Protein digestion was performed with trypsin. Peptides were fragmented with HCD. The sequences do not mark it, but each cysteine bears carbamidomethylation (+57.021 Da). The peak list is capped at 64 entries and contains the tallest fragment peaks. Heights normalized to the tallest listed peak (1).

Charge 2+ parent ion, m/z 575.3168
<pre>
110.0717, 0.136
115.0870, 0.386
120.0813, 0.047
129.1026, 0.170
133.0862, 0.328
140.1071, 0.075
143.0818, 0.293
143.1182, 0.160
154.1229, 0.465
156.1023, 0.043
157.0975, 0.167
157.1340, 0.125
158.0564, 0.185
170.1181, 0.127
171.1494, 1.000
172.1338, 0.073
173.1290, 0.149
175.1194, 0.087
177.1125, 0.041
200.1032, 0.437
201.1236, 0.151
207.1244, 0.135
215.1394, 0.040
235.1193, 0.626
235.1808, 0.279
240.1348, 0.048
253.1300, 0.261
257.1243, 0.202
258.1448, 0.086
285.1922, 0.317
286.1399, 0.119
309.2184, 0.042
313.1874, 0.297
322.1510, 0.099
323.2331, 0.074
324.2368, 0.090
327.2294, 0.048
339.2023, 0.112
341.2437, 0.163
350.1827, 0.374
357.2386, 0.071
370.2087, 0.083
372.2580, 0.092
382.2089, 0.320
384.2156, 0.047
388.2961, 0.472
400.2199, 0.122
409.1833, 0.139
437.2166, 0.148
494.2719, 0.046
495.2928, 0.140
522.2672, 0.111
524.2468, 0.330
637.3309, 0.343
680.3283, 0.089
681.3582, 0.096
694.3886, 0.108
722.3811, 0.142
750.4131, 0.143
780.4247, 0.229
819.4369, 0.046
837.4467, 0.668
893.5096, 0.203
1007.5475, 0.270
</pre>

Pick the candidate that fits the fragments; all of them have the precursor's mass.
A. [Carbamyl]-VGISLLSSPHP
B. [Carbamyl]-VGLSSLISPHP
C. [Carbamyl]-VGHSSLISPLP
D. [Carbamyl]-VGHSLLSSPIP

Answer: A
Matched b and y ion counts: 12 for A, 10 for B, 3 for C and 3 for D.

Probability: 90%
Marked peaks: 110.0717 imm H; 115.0870 a1; 143.0818 b1; 173.1290 int. IS-CO; 200.1032 b2; 201.1236 int. IS; 235.1193 y2-H2O; 240.1348 int. GIS-H2O; 253.1300 y2; 258.1448 int. GIS; 285.1922 a3; 313.1874 b3; 322.1510 int. SPH; 350.1827 y3; 382.2089 b4-H2O; 400.2199 b4; 409.1833 int. SSPH; 437.2166 y4; 495.2928 b5-H2O; 524.2468 y5; 637.3309 y6; 750.4131 y7; 819.4369 y8-H2O; 837.4467 y8; 1007.5475 y10